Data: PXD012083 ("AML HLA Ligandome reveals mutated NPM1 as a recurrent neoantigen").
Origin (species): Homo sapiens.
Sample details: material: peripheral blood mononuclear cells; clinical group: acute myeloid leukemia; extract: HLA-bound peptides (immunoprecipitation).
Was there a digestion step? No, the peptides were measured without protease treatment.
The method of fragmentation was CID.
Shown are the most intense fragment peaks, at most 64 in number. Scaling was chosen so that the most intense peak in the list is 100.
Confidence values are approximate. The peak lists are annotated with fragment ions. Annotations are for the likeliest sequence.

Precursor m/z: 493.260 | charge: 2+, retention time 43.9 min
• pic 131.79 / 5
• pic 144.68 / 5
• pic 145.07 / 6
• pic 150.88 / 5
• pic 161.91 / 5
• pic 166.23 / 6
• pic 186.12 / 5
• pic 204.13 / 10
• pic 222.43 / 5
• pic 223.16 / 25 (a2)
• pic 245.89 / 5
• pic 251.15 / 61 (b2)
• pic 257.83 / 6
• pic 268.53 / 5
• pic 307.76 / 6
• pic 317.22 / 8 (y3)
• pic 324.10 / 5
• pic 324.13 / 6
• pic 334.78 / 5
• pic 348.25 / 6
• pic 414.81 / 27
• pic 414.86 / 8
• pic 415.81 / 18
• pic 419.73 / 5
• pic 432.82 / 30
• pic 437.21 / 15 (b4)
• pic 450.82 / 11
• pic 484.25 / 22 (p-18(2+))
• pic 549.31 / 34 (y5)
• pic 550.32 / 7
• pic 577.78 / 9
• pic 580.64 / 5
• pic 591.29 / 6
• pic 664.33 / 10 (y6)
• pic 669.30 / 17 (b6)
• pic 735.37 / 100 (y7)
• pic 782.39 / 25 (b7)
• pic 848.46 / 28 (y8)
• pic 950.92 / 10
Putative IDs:
1) HLADTMIGK (almost certain)
Mods: none
Intensity explained: 60%
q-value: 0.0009
Protein match: Spindlin-1 (SPIN1, Q9Y657)
Neutral mass: 984.505 Da
Stretches of unproven order: T5-M6, G8-K9